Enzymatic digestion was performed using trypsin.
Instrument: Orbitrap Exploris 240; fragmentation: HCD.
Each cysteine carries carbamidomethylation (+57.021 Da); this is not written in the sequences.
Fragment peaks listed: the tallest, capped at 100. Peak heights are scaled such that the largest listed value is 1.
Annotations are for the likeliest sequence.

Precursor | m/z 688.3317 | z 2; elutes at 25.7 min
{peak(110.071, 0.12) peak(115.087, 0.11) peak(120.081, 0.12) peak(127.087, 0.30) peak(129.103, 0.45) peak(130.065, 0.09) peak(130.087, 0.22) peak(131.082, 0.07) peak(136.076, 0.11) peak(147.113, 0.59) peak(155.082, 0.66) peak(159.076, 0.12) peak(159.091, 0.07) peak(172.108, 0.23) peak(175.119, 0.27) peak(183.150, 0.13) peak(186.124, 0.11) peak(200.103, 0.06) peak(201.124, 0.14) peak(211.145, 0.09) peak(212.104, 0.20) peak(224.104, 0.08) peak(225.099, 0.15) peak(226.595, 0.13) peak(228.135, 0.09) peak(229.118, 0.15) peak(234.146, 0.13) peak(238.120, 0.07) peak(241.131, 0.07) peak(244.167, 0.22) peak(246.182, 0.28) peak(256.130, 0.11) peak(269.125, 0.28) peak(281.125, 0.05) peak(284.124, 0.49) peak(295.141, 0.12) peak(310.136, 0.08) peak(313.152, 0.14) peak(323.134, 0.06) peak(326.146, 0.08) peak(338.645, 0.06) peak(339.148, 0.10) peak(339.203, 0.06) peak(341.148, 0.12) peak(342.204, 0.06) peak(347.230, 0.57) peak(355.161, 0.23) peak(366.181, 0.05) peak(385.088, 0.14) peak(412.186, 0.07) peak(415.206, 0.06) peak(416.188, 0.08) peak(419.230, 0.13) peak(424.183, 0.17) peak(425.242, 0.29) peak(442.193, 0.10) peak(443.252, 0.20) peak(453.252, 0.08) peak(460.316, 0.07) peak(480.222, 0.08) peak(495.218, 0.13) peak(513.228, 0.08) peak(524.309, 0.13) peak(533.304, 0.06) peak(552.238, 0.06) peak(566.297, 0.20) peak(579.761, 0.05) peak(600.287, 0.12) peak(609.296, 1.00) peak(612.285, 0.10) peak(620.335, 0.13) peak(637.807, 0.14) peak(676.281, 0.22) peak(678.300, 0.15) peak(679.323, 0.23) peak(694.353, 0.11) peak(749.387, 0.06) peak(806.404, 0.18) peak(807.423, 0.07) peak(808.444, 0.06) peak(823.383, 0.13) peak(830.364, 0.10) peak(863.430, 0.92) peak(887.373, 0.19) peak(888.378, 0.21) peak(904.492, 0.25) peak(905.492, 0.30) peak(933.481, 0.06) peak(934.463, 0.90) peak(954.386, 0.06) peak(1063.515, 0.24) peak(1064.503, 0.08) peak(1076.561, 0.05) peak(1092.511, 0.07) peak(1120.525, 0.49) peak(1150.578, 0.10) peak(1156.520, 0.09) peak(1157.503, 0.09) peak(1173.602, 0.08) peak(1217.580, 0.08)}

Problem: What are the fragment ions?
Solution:
ion	m/z
int(GP-CO)	127.09
y1-H2O	129.10
y1-NH3	130.09
a2	131.08
y1	147.11
int(GP)	155.08
b2	159.08
W immonium	159.09
int(TV)	201.12
int(GPG)	212.10
a3	228.14
b3-H2O	238.12
y2	246.18
b3	256.13
int(PGE)	284.12
b4-H2O	295.14
b4	313.15
int(GPGE)	341.15
y3	347.23
int(PGEA)	355.16
int(PGEAG)	412.19
b5-H2O	424.18
b5	442.19
b6-H2O	495.22
b6	513.23
y4	533.30
b7-H2O	552.24
y12-H2O^2	600.29
y12^2	609.30
y5	620.34
y13^2	637.81
prec-H2O^2	679.32
y6	749.39
y7	806.40
y8	863.43
y9	934.46
y10	1063.52
y11	1120.53
y12	1217.58

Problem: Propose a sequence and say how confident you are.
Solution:
- TGPGEAGGQ(+0.98)SWTVK	very strong, 99%

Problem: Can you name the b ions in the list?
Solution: b2, b3, b4, b5 and b6.

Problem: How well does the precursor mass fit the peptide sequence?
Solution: The calculated value is m/z 688.3281, and the resulting error is +5.3 ppm.

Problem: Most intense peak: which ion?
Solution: m/z 609.296 = y12^2; the last 12 residues (PGEAGGQSWTVK), charge 2+.

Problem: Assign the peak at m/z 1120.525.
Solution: m/z: 1120.525 | Ion: y11 | Description: the last 11 residues (GEAGGQSWTVK), charge 1+